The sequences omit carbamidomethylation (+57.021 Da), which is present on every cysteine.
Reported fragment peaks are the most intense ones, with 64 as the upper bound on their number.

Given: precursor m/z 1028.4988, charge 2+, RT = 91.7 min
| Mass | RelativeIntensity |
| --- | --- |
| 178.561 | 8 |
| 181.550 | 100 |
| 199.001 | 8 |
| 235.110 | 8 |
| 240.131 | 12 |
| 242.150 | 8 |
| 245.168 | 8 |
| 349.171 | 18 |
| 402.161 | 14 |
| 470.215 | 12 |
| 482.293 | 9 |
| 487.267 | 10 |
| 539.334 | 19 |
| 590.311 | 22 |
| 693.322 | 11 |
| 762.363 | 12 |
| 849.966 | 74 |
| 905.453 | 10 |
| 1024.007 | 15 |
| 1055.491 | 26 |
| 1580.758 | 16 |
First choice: SFLQSQAIM[Oxidation]EDSILQSDK, probable
Molecular formula: C87H142N22O33S
Calculated monoisotopic mass: 2054.9830 Da
Precursor mass error: +0.0 ppm
Bond coverage: 5 of 17
Protein: Guanylate-binding protein 3 (Gbp3, Q61107)
Taxon: Mus musculus
Observed mass: 2054.983 Da
Assignments:
235.110  b2
349.171  y3
590.311  y5
905.453  y8
1580.758  y14

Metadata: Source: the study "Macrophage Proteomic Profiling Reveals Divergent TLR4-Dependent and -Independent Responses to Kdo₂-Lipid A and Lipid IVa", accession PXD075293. Material from Mus musculus was analysed. Sample conditions: strain: immortalized bone-marrow-derived macrophages (iBMDM); material: cells; genotype: wild type; treatment: Pam3CSK4 priming then transfected Kdo2-lipid A (double stimulation); time: 6 h priming then 24 h transfection. Proteins were cut into peptides with trypsin. The instrument in this experiment was LTQ Orbitrap Elite; ions were fragmented by HCD.